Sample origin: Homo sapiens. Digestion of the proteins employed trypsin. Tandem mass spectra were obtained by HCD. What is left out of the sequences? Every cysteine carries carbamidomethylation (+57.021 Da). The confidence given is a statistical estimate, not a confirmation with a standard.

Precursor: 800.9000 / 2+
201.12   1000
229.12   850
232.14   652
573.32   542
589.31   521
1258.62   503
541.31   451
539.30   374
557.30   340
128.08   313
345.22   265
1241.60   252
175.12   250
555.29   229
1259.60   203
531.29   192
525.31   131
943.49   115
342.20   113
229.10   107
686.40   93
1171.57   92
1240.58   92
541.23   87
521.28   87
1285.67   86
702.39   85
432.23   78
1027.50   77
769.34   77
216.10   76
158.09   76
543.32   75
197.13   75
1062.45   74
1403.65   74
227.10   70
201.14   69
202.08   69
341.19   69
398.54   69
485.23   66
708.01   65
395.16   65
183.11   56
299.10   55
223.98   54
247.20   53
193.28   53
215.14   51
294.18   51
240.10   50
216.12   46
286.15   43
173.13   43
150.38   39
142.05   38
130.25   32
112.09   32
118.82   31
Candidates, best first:
1) DLISN[Deamidated]NEQLPMLGR [50%]
2) DLISNN[Deamidated]EQLPMLGR [35%]
3) DLISNNEQLPMLGR at M+1 [10%]
From protein: HLA class II histocompatibility antigen gamma chain (CD74, P04233)
Matched peaks under the best match: 112.09 -> imm(R-NH3); 158.09 -> y1-NH3; 175.12 -> y1; 201.12 -> a2; 229.12 -> b2; 232.14 -> y2; 342.20 -> b3; 345.22 -> y3; 485.23 -> int(NEQL); 573.32 -> y5; 686.40 -> y6; 769.34 -> b7-H2O; 1241.60 -> y11-H2O; 1259.60 -> y11